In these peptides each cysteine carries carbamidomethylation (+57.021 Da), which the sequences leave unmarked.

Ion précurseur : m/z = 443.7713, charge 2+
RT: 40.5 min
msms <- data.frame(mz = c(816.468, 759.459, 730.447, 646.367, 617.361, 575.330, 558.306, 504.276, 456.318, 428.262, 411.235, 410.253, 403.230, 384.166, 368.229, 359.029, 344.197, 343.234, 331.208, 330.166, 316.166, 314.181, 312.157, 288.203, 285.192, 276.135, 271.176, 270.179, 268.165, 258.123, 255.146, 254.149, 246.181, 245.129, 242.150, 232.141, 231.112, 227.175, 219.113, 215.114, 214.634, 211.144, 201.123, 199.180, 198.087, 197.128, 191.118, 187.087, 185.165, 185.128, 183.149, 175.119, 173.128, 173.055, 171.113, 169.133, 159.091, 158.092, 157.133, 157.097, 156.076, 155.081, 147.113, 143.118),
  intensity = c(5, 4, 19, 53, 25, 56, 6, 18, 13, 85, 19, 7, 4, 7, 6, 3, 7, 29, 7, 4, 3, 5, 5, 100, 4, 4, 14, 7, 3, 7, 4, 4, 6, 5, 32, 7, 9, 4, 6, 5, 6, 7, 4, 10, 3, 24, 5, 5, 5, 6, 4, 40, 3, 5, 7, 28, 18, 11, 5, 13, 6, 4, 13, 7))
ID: GVLLTDIR, 0.99
Modifications: none | Monoisotopic mass: 885.5284 Da | Matched intensity: 31% | Observed mass: 885.528 Da | Order taken from the database: G1-V2
Peak labels: 157.097 b2 | 158.092 y1-NH3 | 175.119 y1 | 270.179 b3 | 271.176 y2-NH3 | 288.203 y2 | 312.157 int. LTD-H2O | 330.166 int. LTD | 403.230 y3 | 504.276 y4 | 617.361 y5 | 730.447 y6
Likely also present: AGLAFPVGR/2 at m/z 444.26, with 232.141 y2 | 242.150 b3 | 331.208 y3 | 428.262 y4 | 575.330 y5 | 646.367 y6 | 816.468 y8

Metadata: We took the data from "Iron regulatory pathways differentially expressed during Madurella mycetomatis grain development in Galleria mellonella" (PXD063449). Organism: Madurella mycetomatis. Madurella mycetomatis grain formation was studied in a Galleria mellonella larval infection model by transcriptomics. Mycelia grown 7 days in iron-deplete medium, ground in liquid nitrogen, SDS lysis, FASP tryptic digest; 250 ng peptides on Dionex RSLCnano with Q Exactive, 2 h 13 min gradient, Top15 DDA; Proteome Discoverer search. Recorded for this sample: strain: MM55; material: mycelia; treatment: iron limitation; time: 7 days; medium: iron-deplete yeast nitrogen base with glucose and glutamine, pH 6.5; extract: SDS lysate, FASP tryptic digest. Digested with trypsin. MS/MS on Q Exactive, fragmentation by HCD.